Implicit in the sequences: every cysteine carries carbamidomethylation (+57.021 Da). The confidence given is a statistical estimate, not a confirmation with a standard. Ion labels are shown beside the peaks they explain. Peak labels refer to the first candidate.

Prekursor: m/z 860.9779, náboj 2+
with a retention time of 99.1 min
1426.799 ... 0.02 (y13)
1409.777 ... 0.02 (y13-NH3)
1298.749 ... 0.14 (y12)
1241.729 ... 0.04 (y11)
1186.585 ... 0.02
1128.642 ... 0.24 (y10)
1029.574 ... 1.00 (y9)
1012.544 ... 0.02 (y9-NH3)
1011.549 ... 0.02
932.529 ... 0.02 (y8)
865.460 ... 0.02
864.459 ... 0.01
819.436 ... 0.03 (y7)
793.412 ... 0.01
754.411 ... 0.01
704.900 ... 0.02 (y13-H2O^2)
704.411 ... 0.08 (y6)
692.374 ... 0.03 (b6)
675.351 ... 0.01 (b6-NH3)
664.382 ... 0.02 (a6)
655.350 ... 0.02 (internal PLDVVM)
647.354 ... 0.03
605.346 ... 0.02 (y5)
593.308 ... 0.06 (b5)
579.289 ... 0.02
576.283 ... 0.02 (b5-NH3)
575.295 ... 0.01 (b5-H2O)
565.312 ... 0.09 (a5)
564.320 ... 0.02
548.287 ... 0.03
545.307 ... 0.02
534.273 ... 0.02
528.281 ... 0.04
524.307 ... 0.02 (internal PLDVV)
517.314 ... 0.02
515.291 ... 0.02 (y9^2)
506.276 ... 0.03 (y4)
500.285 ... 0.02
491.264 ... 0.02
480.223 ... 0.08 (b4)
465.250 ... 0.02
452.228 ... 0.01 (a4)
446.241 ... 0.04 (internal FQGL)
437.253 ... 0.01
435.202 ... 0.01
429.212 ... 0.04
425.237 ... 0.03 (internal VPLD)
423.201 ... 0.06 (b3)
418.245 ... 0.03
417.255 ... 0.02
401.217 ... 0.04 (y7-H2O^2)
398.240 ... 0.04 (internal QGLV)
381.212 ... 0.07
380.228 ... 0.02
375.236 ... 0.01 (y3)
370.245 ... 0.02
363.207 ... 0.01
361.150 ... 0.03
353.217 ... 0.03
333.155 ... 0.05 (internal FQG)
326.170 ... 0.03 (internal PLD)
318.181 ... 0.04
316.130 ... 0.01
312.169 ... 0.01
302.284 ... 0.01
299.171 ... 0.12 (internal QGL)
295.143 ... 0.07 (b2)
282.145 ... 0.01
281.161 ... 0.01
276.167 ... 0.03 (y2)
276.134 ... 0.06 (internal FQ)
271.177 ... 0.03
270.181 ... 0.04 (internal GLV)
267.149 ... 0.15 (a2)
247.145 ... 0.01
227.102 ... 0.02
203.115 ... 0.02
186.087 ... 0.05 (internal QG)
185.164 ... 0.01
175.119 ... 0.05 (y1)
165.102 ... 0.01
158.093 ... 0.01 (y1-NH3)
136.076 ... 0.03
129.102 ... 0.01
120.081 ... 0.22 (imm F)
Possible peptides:
1. FFQGLVPLDVVMVTR (0.99)
Calculated monoisotopic mass: 1719.9382 Da
Backbone bonds with an ion: 13 of 14
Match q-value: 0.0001
Source protein: Heterogeneous nuclear ribonucleoprotein, putative (Esi_0004_0283, D8LML1)
Protein positions: 109-123
Neutral mass: 1719.941 Da

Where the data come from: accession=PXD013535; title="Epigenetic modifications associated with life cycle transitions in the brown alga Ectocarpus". The sample was prepared from Ectocarpus siliculosus. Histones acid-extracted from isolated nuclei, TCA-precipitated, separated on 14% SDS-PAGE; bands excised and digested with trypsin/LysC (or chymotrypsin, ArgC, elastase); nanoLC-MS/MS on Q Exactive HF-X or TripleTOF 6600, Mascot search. Recorded for this sample: strain: Ec32; material: histones from isolated nuclei; extract: acid-extracted histones, SDS-PAGE gel band, protease digest. Enzyme used for proteolysis: trypsin. The spectra come from Q Exactive HF-X, and fragmentation was by HCD.